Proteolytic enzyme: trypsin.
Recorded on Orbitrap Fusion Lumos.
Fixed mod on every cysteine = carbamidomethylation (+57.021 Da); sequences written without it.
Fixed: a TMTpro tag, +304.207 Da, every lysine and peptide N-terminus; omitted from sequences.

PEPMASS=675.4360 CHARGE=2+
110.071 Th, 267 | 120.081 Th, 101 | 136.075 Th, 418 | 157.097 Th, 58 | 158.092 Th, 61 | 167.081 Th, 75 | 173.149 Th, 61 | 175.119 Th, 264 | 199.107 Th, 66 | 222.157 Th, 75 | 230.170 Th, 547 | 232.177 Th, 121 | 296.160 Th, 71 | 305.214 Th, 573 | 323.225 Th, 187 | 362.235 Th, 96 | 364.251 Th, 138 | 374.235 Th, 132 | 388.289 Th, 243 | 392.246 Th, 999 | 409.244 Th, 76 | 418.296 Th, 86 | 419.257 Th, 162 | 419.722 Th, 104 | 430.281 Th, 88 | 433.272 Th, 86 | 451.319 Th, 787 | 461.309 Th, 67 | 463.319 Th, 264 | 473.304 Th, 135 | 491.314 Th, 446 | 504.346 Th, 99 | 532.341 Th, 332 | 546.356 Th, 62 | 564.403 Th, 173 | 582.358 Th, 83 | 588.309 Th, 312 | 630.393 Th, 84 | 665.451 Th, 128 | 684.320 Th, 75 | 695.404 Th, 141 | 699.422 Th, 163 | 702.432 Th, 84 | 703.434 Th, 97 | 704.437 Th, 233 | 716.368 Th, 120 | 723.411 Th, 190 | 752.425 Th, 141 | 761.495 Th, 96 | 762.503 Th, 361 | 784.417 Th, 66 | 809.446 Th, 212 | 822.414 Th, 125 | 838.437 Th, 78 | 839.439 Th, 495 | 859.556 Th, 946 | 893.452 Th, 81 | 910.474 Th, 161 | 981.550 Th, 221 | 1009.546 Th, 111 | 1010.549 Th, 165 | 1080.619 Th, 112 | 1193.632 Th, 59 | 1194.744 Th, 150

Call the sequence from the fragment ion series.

Charge 2+ and m/z 675.4360 put the neutral mass of the precursor at 1348.857 Da.

Series: y; read from: C-terminus; start: water plus a proton (19.018):
y1 451.319: +432.301 = K(+304.21)
y2 564.403: +113.084 = L/I
y3 665.451: +101.048 = T
y4 762.503: +97.052 = P
y5 859.556: +97.053 = P
Last y ion to MH+: 490.31 = a gap that may be S + V, after taking off the terminal +304.21 (this step gives no order)

b ladder (N-terminus first), start = proton (1.007):
b1 392.246: +391.239 = S with the terminal +304.21
b2 491.314: +99.068 = V

The matched peptide is SVPPTLK, calculated mass 1348.858 Da. The steps do not tell L from I, so the letters chosen there are not shown by the ladders.

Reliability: very strong, 99%
Peak labels: 296.160 -> internal-PPT | 305.214 -> intact tag | 364.251 -> a_1 | 392.246 -> b_1 | 409.244 -> internal-PPTL | 430.281 -> y_5++ | 451.319 -> y_1 | 463.319 -> a_2 | 473.304 -> b_2-H2O | 491.314 -> b_2 | 564.403 -> y_2 | 665.451 -> y_3 | 762.503 -> y_4 | 859.556 -> y_5